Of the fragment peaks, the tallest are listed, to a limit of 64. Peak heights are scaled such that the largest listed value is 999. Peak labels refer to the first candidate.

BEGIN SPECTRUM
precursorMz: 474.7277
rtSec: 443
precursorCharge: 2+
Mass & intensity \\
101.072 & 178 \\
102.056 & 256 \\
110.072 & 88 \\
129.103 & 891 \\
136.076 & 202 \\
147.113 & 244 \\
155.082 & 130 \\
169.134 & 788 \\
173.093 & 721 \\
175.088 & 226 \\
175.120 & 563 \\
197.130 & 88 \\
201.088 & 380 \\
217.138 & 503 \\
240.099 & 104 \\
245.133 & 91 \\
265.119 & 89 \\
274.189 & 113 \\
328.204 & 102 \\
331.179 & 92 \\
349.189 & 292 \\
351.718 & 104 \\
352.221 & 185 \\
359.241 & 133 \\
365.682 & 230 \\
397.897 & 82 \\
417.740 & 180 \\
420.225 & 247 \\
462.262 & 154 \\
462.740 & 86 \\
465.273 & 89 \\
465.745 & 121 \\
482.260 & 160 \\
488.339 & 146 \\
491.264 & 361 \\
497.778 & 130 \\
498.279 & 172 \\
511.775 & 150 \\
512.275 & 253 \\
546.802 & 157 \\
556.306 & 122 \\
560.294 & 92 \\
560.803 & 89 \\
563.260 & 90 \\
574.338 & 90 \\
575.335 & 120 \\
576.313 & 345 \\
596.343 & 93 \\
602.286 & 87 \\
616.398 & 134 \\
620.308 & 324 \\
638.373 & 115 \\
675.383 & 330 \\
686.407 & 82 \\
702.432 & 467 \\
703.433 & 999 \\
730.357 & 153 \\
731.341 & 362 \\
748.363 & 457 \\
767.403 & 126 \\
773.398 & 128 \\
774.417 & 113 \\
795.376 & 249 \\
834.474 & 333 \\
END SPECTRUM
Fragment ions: 147.11 y1+ +K | 349.19 y2+ +W(+15.99) | 420.23 y3+ +A | 491.26 y4+ +A | 620.31 y5+ +E | 748.36 y6+ +Q | 201.09 b2+ +AE | 129.10 y1-H2O+ | 331.18 y2-H2O+ | 730.36 y6-H2O+ | 731.34 y6-NH3+ | 365.68 y6-H2O++ | 173.09 a2+ | 101.07 imm Q | 102.06 imm E
Putative peptide: AEQEAAW(+15.99)K (probable)
PTMs: oxidation on W7; Formula: C41H61N11O15; Monoisotopic mass: 947.4349 Da; Precursor mass error: +6.3 ppm; Matched intensity: 35%; Backbone bonds with an ion: 6 of 7; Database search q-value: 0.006; Order taken from the database: A1-E2

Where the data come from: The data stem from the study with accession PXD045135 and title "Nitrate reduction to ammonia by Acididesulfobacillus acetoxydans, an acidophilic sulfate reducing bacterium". The material is from Acididesulfobacillus acetoxydans. Sample details: strain: DSM 29876; material: cells; medium: anoxic basal medium with glycerol and yeast extract; time: mid-exponential phase; treatment: nitrate as electron acceptor (20 mM nitrate). Proteolysis was carried out with trypsin. The fragmentation method was HCD, and the measurements were made on Orbitrap Exploris 480.